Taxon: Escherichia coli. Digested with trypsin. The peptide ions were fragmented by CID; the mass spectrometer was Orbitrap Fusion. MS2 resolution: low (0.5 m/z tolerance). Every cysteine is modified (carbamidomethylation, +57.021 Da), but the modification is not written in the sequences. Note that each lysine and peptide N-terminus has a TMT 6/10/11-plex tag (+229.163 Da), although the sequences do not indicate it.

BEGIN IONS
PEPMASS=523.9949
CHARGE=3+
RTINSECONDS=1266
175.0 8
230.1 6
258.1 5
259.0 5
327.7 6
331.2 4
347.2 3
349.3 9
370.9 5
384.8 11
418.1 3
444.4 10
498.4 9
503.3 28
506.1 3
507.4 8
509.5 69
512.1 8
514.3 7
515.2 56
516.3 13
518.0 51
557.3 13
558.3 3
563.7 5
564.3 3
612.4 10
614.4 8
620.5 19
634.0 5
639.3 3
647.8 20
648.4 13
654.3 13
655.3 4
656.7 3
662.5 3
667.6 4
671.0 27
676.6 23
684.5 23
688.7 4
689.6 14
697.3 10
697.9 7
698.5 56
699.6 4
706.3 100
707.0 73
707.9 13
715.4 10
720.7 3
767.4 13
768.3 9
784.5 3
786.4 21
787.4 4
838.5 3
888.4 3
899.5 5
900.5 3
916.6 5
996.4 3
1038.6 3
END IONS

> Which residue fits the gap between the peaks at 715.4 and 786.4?
The difference is 71.0, which corresponds to alanine (A), residue mass 71.0.

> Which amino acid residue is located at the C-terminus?
Arginine, written R.

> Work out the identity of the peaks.
175.0 y(1); 331.2 b(1); 347.2 y(3); 384.8 b(6)-H2O++; 418.1 y(4); 444.4 b(2); 498.4 y(10)-H2O++ or y(5)-NH3; 507.4 y(10)++; 515.2 y(5); 516.3 y(5) iso1; 518.0 p-H2O+++; 557.3 b(3); 558.3 b(3) iso1; 563.7 y(11)++; 612.4 b(10)++; 614.4 b(4); 620.5 y(12)++; 647.8 b(11)++; 654.3 y(6)-NH3; 655.3 y(6)-NH3 iso1; 689.6 b(12)-H2O++; 697.3 b(5)-H2O; 698.5 b(12)++; 715.4 b(5); 767.4 y(7)-NH3; 784.5 y(7); 786.4 b(6); 787.4 b(6) iso1; 838.5 y(8)-NH3; 899.5 b(7); 900.5 b(7) iso1; 1038.6 b(8)-NH3

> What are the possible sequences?
TLLGTALRPAATR - very strong, 99%

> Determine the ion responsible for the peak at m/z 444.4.
The ion observed at m/z 444.4 is b(2). It represents the first 2 residues (TL), charge 1+.

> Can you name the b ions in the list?
b1, b2, b3, b4, b5, b6, b7, b10, b11 and b12.

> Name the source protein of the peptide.
Formate-dependent phosphoribosylglycinamide formyltransferase (purT, Q8XCJ9), residues 2 to 14.